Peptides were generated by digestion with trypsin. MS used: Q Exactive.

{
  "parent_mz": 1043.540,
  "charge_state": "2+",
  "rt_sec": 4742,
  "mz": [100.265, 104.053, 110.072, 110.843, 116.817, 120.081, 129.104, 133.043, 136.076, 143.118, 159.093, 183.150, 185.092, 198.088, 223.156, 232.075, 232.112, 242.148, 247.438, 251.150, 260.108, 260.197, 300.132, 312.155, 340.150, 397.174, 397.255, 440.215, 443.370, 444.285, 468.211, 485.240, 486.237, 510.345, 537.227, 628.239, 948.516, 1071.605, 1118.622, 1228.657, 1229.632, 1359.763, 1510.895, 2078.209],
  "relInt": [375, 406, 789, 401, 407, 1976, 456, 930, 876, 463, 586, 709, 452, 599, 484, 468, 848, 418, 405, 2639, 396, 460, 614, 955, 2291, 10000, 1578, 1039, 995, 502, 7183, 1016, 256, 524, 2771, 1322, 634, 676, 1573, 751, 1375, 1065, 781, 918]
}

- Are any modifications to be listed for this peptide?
  Yes. What should be reported: cyclisation to pyroglutamate on the N-terminus and carbamidomethylation on C6.

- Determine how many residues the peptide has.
  The peptide has 19 residues.

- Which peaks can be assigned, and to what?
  {"260.197": "y2+ +LK", "397.255": "y3+ +H", "510.345": "y4+ +L", "948.516": "y8+", "1118.622": "y10+ +GL", "1359.763": "y12+ +LQ", "340.150": "b3+ +[Gln->pyro-Glu]-QDI", "397.174": "b4+ +G", "468.211": "b5+ +A", "628.239": "b6+ +C[Carbamidomethyl]", "129.104": "y1-H2O+", "312.155": "a3+", "440.215": "a5+", "223.156": "int LH-CO", "232.075": "int AC[Carbamidomethyl]", "232.112": "int C[Carbamidomethyl]V-CO", "242.148": "int LQ", "251.150": "int LH", "260.108": "int C[Carbamidomethyl]V", "110.072": "imm. H", "133.043": "imm. C(cam)", "136.076": "imm. Y"}

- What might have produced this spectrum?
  {"[Gln->pyro-Glu]-QDIGAC[Carbamidomethyl]VLQGLSTYSLHLK": "99%"}

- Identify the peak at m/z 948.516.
  The ion observed at m/z 948.516 is y8+. It represents the last 8 residues (STYSLHLK), charge 1+.

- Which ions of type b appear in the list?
  b3, b4, b5 and b6.

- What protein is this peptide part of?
  DUF4097 domain-containing protein (FUT82_05010, A0AAE6IT52, Treponema phagedenis), residues 164 to 182; it is shared, with other genes numbering 1.